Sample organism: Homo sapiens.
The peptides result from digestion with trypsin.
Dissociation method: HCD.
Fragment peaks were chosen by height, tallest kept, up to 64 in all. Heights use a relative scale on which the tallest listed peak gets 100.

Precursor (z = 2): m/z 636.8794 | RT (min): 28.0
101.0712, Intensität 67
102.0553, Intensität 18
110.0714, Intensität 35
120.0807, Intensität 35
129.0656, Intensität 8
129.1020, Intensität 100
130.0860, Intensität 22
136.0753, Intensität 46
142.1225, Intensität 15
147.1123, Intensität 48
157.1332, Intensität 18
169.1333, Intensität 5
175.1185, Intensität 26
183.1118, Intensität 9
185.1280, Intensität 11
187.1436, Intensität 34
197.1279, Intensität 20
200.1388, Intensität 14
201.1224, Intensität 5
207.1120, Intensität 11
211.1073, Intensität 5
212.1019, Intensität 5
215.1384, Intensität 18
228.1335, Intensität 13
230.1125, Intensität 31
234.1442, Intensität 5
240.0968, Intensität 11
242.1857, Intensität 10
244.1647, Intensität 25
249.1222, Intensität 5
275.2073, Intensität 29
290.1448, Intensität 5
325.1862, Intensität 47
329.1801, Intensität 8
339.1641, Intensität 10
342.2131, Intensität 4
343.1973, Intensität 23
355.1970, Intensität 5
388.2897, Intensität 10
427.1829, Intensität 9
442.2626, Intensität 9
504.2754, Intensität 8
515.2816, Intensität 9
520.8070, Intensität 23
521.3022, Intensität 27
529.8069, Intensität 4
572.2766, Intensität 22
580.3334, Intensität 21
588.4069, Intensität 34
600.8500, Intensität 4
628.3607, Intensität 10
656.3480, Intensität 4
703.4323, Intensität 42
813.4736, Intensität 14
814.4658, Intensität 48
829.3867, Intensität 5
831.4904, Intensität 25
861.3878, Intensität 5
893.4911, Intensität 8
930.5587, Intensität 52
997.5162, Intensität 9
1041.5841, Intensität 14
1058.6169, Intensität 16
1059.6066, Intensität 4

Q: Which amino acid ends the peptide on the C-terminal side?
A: Lysine (K).

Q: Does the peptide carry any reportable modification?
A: Yes. To be listed: deamidation on N6.

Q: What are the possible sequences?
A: {"LTQVQN(deam)SLLKK": "99%"}

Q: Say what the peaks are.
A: y1 147.1123; y2 275.2073; y3 388.2897; y5 588.4069; y6 703.4323; y7 831.4904; y8 930.5587; y9 1058.6169; y9++ 529.8069; y10++ 580.3334; b2 215.1384; b3 343.1973; b4 442.2626; y1-H2O 129.1020; y1-NH3 130.0860; y7-H2O 813.4736; y7-NH3 814.4658; y9-NH3 1041.5841; y9-H2O++ 520.8070; y9-NH3++ 521.3022; b2-H2O 197.1279; b3-H2O 325.1862; a2 187.1436; precursor-NH3++ 628.3607; int. SL-H2O 183.1118; int. QV-CO 200.1388; int. SL 201.1224; int. TQ-H2O 212.1019; int. QV 228.1335; int. TQ 230.1125; int. LK 242.1857; int. TQV 329.1801; Q immonium 101.0712

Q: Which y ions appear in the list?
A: y1, y2, y3, y5, y6, y7, y8, y9 and y10.

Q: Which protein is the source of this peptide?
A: Polyamine-modulated factor 1-binding protein 1 (PMFBP1, Q8TBY8), residues 417 to 427.